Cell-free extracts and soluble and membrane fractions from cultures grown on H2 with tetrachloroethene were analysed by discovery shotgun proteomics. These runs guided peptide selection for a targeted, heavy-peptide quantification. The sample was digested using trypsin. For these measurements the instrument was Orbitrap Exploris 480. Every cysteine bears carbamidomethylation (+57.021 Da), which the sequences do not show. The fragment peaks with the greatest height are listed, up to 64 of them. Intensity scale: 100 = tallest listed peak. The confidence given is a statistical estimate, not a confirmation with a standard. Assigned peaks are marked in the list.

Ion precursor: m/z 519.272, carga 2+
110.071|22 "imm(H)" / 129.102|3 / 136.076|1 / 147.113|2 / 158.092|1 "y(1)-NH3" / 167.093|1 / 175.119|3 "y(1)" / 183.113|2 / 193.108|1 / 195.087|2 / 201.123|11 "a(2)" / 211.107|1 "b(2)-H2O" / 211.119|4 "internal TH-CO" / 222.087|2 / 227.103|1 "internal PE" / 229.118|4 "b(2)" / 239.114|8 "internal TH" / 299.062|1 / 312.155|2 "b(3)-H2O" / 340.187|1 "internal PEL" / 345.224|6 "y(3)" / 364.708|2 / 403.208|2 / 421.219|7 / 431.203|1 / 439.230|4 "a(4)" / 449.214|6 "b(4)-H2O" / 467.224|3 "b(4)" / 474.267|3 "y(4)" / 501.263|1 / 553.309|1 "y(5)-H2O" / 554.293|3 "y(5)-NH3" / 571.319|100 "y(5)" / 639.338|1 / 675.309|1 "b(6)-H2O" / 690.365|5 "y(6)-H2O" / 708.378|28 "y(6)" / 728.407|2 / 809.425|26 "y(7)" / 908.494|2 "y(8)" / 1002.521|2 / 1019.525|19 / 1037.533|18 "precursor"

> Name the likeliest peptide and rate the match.
EVTHPELGR
Probability: 0.99
Lower-ranked matches: none